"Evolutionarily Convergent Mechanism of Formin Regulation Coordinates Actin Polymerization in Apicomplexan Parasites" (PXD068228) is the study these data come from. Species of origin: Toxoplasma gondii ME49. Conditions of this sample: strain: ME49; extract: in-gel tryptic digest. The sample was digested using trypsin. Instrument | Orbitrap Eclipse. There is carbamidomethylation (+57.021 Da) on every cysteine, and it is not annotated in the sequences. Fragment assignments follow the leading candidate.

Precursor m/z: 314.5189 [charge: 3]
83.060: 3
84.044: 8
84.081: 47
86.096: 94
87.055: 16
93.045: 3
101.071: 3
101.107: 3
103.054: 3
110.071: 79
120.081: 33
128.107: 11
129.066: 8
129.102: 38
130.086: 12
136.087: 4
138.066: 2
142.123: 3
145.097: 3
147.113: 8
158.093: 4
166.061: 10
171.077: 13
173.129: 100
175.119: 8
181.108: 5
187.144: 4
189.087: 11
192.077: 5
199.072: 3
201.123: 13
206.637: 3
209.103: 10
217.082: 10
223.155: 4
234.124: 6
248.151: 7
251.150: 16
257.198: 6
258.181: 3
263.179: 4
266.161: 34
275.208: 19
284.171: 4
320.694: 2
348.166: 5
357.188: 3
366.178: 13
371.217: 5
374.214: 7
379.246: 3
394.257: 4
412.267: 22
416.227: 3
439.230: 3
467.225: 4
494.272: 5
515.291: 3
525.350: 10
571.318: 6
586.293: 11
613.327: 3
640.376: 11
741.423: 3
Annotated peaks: immonium K-17 (84.081) | immonium L/I (86.096) | immonium K (101.107) | immonium H (110.071) | y_1-18 (129.102) | y_1-17 (130.086) | y_1 (147.113) | a_2 (173.129) | internal TD-28 (189.087) | internal TD-18 (199.072) | b_2 (201.123) | y_3^2 (206.637) | internal TD (217.082) | internal IH-28 (223.155) | internal IH (251.150) | y_2-18 (257.198) | y_2-17 (258.181) | y_4^2 (263.179) | internal HK (266.161) | y_2 (275.208) | y_5^2 (320.694) | internal DIH (366.178) | y_6^2 (371.217) | internal IHK (379.246) | y_3-18 (394.257) | y_3 (412.267) | internal TDIH (467.225) | internal DIHK (494.272) | y_4 (525.350) | y_5 (640.376) | y_6 (741.423)
Match: SLTDIHKK - 0.99
PTMs: none
Formula: C41H72N12O13
Calculated monoisotopic mass: 940.5342 Da
Mass error: +0.7 ppm
Intensity explained: 73%
Cleavages seen: 6 of 7
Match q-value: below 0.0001
Protein: Rhoptry protein ROP15 (ROP15, S8GHP7)
Organism: Toxoplasma gondii